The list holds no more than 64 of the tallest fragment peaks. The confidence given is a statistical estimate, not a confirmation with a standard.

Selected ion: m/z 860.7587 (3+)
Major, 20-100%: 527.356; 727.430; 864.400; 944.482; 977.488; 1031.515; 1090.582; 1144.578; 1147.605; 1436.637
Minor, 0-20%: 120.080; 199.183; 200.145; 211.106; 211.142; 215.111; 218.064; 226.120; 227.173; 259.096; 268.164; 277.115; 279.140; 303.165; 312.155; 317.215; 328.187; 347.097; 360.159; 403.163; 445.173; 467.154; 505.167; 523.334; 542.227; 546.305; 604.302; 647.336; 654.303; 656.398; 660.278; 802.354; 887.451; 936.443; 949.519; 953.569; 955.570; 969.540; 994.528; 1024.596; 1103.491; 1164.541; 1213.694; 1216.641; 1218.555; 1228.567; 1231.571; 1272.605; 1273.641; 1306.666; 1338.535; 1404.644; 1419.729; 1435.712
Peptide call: GC(+57.02)TLRFELLGC(+57.02)ELSGC(+57.02)AEPLGLK, probability 0.99
Monoisotopic mass: 2579.2546 Da
Mass error: -0.1 ppm
Residues whose order the peaks leave open: G1-E7, E12-L13, P19-L20, G21-K23
Peaks accounted for: 1031.515: y10, 977.488: b8, 527.356: y5, 1090.582: b9, 727.430: y7, 944.482: y9, 1147.605: b10, 864.400: b7, 317.215: y3, 1273.641: y12, 887.451: y8, 654.303: b11²⁺, 120.080: imm F, 268.164: int PLG, 656.398: y6, 211.142: int PL, 227.173: int LL, 277.115: int FE, 403.163: int C(+57.02)EL, 546.305: int LRFE

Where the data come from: The sample comes from Sus scrofa domesticus. Sample details: material: spermatozoa. The peptides come from proteins digested with trypsin. These spectra were measured on TripleTOF 5600.